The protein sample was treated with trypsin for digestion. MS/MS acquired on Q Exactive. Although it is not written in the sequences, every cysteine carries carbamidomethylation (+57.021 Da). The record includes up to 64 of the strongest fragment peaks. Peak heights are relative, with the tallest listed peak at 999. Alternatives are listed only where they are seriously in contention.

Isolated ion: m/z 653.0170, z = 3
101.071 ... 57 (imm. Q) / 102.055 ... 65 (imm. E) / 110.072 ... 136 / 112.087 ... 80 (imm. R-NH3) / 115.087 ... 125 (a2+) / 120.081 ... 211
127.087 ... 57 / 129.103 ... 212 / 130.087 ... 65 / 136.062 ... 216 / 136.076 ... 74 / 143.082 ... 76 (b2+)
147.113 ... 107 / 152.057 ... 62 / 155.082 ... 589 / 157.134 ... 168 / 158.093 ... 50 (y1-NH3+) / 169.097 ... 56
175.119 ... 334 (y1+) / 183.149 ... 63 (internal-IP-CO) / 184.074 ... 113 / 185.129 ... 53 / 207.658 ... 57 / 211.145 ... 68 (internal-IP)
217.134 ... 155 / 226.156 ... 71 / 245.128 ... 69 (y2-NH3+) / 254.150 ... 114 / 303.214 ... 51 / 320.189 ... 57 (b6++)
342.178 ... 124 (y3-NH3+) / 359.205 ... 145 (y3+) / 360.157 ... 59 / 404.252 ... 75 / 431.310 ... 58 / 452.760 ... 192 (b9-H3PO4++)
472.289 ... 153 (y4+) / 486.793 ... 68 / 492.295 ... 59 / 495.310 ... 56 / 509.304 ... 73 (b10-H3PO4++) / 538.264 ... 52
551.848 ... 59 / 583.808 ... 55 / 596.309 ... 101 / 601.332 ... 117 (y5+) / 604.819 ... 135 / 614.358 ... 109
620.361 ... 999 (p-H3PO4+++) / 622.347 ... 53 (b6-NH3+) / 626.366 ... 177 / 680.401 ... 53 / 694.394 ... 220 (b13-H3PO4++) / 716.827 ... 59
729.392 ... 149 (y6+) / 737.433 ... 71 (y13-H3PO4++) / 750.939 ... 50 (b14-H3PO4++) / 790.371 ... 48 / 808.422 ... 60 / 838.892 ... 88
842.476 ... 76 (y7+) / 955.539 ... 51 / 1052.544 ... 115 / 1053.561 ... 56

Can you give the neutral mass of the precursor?
Mass (neutral) 1956.029 Da, computed as (m/z − 1.00728) × 3.

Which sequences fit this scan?
AASRPRPVS(+79.97)LIQEIPSR
Confidence: 0.99

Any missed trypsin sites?
None were missed.